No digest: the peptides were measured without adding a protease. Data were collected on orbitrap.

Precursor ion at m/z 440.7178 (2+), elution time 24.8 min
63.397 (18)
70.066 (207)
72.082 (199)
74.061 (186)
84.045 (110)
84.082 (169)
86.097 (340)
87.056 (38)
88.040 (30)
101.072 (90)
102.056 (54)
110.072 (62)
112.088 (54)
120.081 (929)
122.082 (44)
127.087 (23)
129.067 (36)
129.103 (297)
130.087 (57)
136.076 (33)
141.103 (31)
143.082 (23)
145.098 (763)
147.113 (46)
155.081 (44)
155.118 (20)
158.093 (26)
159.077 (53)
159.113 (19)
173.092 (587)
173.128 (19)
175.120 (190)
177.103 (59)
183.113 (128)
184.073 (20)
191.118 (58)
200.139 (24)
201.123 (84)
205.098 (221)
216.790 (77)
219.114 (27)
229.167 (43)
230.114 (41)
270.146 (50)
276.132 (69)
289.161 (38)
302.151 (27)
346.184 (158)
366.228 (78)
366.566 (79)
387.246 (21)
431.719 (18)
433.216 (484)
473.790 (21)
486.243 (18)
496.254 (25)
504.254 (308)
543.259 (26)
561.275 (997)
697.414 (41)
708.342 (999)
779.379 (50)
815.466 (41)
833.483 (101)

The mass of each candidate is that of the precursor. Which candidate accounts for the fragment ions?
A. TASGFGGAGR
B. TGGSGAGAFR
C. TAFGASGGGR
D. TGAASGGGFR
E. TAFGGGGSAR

C = TAFGASGGGR. For the b and y ions, the match counts are 4 for A, 3 for B, 9 for C, 4 for D and 6 for E.

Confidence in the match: secure, 99%
What each peak is: [(708.342, "y_8"), (561.275, "y_7"), (120.081, "F immonium"), (145.098, "a_2"), (173.092, "b_2"), (433.216, "y_5"), (504.254, "y_6"), (205.098, "internal-FG"), (175.120, "y_1"), (74.061, "a_1"), (346.184, "y_4"), (101.072, "internal-GA-CO"), (177.103, "internal-FG-CO"), (191.118, "internal-AF-CO"), (112.088, "R-NH3 immonium"), (159.077, "internal-AS"), (779.379, "y_9"), (155.081, "b_2-H2O"), (289.161, "y_3"), (129.067, "internal-GA"), (219.114, "internal-AF"), (302.151, "b_3-H2O"), (158.093, "y_1-NH3"), (543.259, "y_7-H2O"), (486.243, "y_6-H2O")]